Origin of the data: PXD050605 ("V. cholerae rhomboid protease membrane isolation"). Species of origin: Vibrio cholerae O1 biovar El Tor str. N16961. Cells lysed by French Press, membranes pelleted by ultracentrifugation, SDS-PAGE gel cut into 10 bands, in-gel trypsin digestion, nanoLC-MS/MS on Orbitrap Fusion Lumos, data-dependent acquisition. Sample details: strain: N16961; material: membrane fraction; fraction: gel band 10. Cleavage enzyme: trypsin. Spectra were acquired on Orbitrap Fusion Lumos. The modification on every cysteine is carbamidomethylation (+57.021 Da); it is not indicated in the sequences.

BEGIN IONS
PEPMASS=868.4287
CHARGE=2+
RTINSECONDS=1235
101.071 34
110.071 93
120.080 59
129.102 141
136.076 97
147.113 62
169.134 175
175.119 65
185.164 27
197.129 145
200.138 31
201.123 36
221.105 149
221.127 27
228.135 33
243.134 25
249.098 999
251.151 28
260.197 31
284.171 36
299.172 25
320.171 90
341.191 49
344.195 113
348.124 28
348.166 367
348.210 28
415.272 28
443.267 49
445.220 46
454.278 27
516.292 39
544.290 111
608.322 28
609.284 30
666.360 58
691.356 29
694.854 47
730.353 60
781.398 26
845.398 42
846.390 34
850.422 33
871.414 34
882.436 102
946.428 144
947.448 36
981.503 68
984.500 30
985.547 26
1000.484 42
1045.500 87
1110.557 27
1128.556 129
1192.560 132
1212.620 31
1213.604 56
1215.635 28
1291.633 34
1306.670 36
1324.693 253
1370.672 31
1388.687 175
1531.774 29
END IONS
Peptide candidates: {"(pyro)-QHVPVFVTDEM(ox)IGHK": "99%"}
Monoisotopic mass: 1734.8399 Da
Intensity explained: 78%
Cleavages seen: 11 of 14
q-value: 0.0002
Protein match: Small ribosomal subunit protein uS19 (rpsS, Q9KNY8)
Stretches of unproven order: Q1-H2, T8-D9, E10-M11
Peak labels:
  101.071 Imm-Q
  110.071 Imm-H
  120.080 Imm-F
  129.102 y1-18
  147.113 y1
  169.134 internal-VP-28
  197.129 internal-VP
  201.123 internal-VT
  221.105 a2
  249.098 b2
  284.171 y2
  320.171 a3
  341.191 y3
  344.195 internal-PVF
  348.166 b3
  443.267 internal-VPVF
  445.220 b4
  454.278 y4
  516.292 a5
  544.290 b5
  666.360 y6-64
  691.356 b6
  694.854 y12^2
  730.353 y6
  882.436 y8-64
  946.428 y8
  981.503 y9-64
  1045.500 y9
  1192.560 y10
  1291.633 y11
  1324.693 y12-64
  1370.672 y12-18
  1388.687 y12